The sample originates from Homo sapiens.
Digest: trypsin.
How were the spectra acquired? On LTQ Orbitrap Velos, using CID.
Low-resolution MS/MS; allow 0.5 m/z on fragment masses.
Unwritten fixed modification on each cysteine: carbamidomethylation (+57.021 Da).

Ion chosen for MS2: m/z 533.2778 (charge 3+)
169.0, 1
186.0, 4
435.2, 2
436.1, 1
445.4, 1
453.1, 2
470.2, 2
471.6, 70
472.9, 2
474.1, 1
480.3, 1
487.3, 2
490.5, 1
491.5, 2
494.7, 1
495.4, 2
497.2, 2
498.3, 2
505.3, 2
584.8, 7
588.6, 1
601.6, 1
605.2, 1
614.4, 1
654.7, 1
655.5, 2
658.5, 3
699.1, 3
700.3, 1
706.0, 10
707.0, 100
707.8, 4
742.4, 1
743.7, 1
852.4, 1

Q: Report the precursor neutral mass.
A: (m/z − 1.00728) × 3 = 1596.812 Da.

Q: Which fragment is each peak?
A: 584.8 [y9++] | 658.5 [y10++ +F] | 707.0 [y11++ +P] | 471.6 [y11+++] | 186.0 [b2+ +GQ]

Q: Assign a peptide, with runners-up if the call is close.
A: GQPFWLTLHFEGR(+10)
Conf.: 0.99

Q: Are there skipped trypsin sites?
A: None present.

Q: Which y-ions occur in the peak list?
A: y9, y10 and y11.

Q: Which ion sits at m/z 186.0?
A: The ion b2+ accounts for m/z 186.0: the first 2 residues (GQ), charge 1+.

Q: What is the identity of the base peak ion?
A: The signal at m/z 707.0 corresponds to y11++, namely the last 11 residues (PFWLTLHFEGR), charge 2+.